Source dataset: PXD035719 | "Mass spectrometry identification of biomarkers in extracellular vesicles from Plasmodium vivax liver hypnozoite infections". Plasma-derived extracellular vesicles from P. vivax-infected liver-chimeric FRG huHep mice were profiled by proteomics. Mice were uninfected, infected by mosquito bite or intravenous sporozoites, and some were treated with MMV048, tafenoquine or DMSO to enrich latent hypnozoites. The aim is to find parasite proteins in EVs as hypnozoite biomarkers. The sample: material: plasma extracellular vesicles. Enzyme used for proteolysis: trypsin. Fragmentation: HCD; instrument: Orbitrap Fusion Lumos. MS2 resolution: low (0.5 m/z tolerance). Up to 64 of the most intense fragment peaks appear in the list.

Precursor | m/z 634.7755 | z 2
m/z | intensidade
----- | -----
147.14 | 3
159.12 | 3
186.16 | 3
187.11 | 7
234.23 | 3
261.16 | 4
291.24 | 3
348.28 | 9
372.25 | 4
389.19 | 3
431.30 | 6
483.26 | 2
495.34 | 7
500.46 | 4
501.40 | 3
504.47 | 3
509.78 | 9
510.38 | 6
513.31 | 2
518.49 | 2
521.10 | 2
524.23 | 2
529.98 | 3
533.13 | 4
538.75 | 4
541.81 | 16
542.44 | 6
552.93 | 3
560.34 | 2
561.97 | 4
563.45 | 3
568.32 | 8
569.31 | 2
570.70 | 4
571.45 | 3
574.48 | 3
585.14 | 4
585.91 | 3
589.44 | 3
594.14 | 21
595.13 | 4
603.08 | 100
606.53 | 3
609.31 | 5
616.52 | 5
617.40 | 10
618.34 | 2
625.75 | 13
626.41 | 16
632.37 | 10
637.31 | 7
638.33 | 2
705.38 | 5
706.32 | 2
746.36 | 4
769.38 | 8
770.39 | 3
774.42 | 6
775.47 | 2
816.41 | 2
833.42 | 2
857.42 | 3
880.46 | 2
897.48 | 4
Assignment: GEGQQHHM(ox)GGSK
Reliability: confident
Mods: oxidation on M8; Precursor error: +0.1 ppm; Share of listed intensity explained: 30%; Bonds covered: 9 of 11; Precursor neutral mass: 1267.536 Da; Specificity: one end was not made by the enzyme; Residues whose order the peaks leave open: G1-E2, G3-Q4
Labelled peaks:
147.14,y1
234.23,y2
291.24,y3
348.28,y4
495.34,y5
632.37,y6
769.38,y7
897.48,y8
541.81,y10++
187.11,b2
372.25,b4
637.31,b6
774.42,b7
880.46,y8-NH3
483.26,b5-NH3
159.12,a2
609.31,a6
746.36,a7
625.75,prec-H2O++
638.33,b6 isotope
770.39,y7 isotope
775.47,b7 isotope